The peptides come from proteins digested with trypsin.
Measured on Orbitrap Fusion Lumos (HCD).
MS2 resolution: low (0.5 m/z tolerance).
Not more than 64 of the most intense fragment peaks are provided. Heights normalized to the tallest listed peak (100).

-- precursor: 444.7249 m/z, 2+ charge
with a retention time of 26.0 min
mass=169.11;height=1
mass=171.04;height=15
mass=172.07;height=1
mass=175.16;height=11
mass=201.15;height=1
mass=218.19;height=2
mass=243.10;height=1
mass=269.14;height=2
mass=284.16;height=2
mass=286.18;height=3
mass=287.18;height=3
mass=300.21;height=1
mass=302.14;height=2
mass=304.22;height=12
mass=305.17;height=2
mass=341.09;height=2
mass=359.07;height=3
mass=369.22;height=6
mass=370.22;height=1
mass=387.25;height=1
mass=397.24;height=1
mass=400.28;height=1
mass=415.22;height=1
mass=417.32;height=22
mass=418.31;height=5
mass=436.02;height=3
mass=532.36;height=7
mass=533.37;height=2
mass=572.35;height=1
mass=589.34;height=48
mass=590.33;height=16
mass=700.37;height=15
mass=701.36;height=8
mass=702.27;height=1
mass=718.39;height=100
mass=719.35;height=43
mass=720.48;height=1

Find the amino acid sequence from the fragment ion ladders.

Given a precursor m/z of 444.7249 and a charge of 2+, the neutral mass equals 887.435 Da.

Start at 19.018 (water plus a proton) and follow the y series from the C-terminus:
y1 175.16: +156.14 = R
y2 304.22: +129.06 = E
y3 417.32: +113.10 = L/I
y4 532.36: +115.04 = D
y5 589.34: +56.98 = G
y6 718.39: +129.05 = E
From the end of the y ladder to the whole peptide (MH+): 170.05 = possibly A + V, or G + L/I

Partial sequence: <gap 170.05>EGDLER. Any L could be I.

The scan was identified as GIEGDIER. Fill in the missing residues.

Gap 170.05 -> GI (170.106)
Peptide mass: 887.435 Da (calculated).

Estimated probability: 99%
Interpreted peaks:
  718.39 y6
  589.34 y5
  719.35 y6 iso1
  417.32 y3
  590.33 y5 iso1
  700.37 y6-H2O
  171.04 b2
  304.22 y2
  175.16 y1
  532.36 y4
  418.31 y3 iso1
  287.18 y2-NH3
  533.37 y4 iso1